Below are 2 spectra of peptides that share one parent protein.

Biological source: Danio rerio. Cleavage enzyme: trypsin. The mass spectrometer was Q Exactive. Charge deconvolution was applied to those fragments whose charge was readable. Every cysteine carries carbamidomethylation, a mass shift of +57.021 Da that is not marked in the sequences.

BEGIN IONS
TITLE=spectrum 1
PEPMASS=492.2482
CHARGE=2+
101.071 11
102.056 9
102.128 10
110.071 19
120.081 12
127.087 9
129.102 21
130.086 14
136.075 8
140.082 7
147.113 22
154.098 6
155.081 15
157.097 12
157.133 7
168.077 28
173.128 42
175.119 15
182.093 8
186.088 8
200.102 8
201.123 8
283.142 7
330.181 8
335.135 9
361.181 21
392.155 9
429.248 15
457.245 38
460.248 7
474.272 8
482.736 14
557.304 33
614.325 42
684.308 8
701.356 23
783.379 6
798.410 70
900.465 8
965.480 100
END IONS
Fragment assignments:
175.12  y1
361.18  y3
460.25  y4
557.30  y5
614.33  y6
701.36  y7
798.41  y8
186.09  b2
283.14  b3
168.08  b2-H2O
101.07  a1
102.06  imm(E)
Proposed peptide: QGPSGPVGER
Confidence: secure, 99%
Other possibilities: none

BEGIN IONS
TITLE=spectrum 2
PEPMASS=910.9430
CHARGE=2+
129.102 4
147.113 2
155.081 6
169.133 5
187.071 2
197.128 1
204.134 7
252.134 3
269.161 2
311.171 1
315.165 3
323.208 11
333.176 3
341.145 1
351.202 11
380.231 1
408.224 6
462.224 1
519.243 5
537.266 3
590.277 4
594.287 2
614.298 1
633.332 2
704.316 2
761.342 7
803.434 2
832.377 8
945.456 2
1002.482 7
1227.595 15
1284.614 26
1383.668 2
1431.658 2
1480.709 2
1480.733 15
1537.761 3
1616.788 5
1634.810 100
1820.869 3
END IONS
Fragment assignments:
147.11  y1
204.13  y2
333.18  y3
462.22  y4
519.24  y5
590.28  y6
704.32  y7
761.34  y8
832.38  y9
945.46  y10
1002.48  y11
1227.60  y13
614.30  y13++
1284.61  y14
1480.73  y16
1537.76  y17
1634.81  y18
187.07  b2
341.15  b4
537.27  b6
594.29  b7
129.10  y1-H2O
315.17  y3-H2O
1616.79  y18-H2O
1820.87  prec
155.08  internal PG
169.13  internal PV-CO
197.13  internal PV
252.13  internal PGP
311.17  internal GPVG
351.20  internal PGPV
408.22  internal PGPVG
Proposed peptide: GEPGPVGPQGLAGNAGEEGK
Confidence: secure, 99%
Other possibilities: none

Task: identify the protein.
Collagen, type I, alpha 1b precursor (col1a1b, Q6PEI9).

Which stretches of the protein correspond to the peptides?
GEPGPVGPQGLAGNAGEEGK (436-455), QGPSGPVGER (972-981).

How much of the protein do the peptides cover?
A total of 30 of 1449 residues (2%).